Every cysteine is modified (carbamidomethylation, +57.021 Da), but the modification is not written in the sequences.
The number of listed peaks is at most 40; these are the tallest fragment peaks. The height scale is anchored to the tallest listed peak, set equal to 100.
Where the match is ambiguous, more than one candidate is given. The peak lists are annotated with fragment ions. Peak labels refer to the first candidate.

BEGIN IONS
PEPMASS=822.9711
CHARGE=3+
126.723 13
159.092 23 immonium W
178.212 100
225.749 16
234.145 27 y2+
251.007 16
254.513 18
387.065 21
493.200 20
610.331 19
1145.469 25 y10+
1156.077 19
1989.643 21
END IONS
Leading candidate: WQDEDESGDEMADMNDM[Oxidation]FASK
Chance of being right: 30%
Alternatives: WQDEDESGDEMADM[Oxidation]NDMFASK, 25%

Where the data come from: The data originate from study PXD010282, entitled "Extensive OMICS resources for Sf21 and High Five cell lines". The study covers Spodoptera frugiperda and Trichoplusia ni. Peptides were produced with trypsin as the protease. Processing: isotope clusters collapsed and converted to charge 1; other peaks left as measured.